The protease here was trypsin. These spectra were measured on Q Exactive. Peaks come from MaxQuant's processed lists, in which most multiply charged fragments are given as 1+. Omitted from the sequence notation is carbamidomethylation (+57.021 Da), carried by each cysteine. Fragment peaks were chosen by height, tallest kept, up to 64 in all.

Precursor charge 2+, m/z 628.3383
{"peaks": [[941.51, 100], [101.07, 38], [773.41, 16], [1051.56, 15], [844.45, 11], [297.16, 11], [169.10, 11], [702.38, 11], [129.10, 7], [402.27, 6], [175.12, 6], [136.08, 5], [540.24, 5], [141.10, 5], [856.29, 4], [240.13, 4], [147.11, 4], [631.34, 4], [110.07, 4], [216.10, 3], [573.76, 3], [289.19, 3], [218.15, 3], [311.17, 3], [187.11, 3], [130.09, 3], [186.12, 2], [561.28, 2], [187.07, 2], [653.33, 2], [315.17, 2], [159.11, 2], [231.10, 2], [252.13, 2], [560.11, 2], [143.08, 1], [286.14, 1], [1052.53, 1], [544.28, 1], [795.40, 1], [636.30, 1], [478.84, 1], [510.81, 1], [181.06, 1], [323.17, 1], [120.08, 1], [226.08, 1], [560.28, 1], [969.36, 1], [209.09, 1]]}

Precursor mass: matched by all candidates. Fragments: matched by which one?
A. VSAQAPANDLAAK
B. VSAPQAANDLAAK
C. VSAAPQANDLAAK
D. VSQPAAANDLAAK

D, that is, VSQPAAANDLAAK. In terms of matched b and y ions, the counts are 7 for A, 8 for B, 7 for C and 11 for D.

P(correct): 99%
Peaks accounted for: 941.51 [y10] | 101.07 [imm(Q)] | 773.41 [y8] | 1051.56 [y11-H2O] | 844.45 [y9] | 297.16 [b3-H2O] | 169.10 [b2-H2O] | 702.38 [y7] | 129.10 [y1-H2O] | 402.27 [y4] | 540.24 [PAAAND internal] | 240.13 [PAA internal] | 147.11 [y1] | 631.34 [y6] | 216.10 [SQ internal] | 289.19 [y3] | 218.15 [y2] | 311.17 [PAAA internal] | 187.11 [b2] | 130.09 [y1-NH3] | 315.17 [b3] | 159.11 [a2] | 143.08 [AA internal] | 1052.53 [y11-NH3]